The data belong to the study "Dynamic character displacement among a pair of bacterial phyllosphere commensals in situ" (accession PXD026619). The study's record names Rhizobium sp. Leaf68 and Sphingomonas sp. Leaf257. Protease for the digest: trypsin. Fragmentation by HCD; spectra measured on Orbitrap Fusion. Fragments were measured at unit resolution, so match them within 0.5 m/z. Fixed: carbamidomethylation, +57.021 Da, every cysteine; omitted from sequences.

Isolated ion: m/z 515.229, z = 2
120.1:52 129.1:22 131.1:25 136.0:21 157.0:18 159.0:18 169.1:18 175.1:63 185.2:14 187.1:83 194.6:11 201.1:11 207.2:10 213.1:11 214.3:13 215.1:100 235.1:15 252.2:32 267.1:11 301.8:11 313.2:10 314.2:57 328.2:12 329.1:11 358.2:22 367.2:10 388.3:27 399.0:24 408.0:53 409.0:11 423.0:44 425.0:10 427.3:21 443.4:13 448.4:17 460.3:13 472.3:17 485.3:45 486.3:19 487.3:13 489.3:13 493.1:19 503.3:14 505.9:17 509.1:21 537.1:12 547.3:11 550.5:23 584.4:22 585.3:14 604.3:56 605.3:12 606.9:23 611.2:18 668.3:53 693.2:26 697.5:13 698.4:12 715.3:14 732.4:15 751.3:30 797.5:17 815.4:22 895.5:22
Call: VDFGSM[Oxidation]MAR (0.50); else VDFGSMM[Oxidation]AR (0.45)
The site of the modification is ambiguous.
Measured neutral mass: 1028.443 Da
Peak assignments (top candidate): immonium F at 120.1, y1-H2O at 157.0, y1 at 175.1, a2 at 187.1, b2 at 215.1, y7++ at 408.0, y5 at 611.2, y6 at 668.3, y7 at 815.4